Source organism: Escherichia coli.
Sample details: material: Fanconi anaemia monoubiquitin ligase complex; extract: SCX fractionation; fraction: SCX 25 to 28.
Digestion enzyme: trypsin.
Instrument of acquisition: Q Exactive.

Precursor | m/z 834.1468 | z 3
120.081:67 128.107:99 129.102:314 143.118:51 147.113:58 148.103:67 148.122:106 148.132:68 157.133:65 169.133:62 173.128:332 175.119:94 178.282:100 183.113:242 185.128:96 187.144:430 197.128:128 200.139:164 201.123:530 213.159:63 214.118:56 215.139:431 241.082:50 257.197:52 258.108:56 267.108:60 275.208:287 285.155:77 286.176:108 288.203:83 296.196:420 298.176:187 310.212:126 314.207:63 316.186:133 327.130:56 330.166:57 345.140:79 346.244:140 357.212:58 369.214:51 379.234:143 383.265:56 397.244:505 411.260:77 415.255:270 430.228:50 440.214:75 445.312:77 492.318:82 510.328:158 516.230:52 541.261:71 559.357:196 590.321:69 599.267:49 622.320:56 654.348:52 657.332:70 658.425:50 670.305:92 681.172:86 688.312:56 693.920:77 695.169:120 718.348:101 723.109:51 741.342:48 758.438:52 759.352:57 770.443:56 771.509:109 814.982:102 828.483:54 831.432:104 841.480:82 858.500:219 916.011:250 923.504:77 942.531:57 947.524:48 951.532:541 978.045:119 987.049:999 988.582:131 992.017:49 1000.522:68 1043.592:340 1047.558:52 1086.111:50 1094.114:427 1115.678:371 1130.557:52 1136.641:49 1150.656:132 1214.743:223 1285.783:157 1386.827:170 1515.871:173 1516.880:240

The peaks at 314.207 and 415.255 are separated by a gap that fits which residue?
A difference of 101.048 is observed; it matches threonine (T), residue mass 101.048.

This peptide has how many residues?
Number of residues: 24.

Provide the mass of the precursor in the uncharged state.
First m/z − 1.00728, then × 3: 2499.419 Da.

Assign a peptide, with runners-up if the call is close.
VTITIAADSIETAVKSELVNVAKK
Certainty: confident
Lower-ranked matches: nothing close

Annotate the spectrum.
147.113 -> y1; 275.208 -> y2; 346.244 -> y3; 445.312 -> y4; 559.357 -> y5; 658.425 -> y6; 771.509 -> y7; 1115.678 -> y10; 1214.743 -> y11; 1285.783 -> y12; 1386.827 -> y13; 693.920 -> y13++; 1515.871 -> y14; 758.438 -> y14++; 814.982 -> y15++; 858.500 -> y16++; 916.011 -> y17++; 951.532 -> y18++; 987.049 -> y19++; 1043.592 -> y20++; 1094.114 -> y21++; 1150.656 -> y22++; 201.123 -> b2; 314.207 -> b3; 415.255 -> b4; 129.102 -> y1-H2O; 257.197 -> y2-H2O; 942.531 -> y18-H2O++; 978.045 -> y19-H2O++; 183.113 -> b2-H2O; 296.196 -> b3-H2O; 397.244 -> b4-H2O; 510.328 -> b5-H2O; 173.128 -> a2; 157.133 -> int IA-CO; 185.128 -> int IA; 187.144 -> int TI-CO; 197.128 -> int TI-H2O; 200.139 -> int AK; 213.159 -> int LV; 214.118 -> int VN; 215.139 -> int TI; 258.108 -> int AAD; 285.155 -> int NVA; 286.176 -> int TIA; 298.176 -> int TIT-H2O; 316.186 -> int TIT; 330.166 -> int SIE; 345.140 -> int AADS; 357.212 -> int TIAA; 1516.880 -> y14 13C

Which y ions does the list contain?
y1, y2, y3, y4, y5, y6, y7, y10, y11, y12, y13, y14, y15, y16, y17, y18, y19, y20, y21 and y22.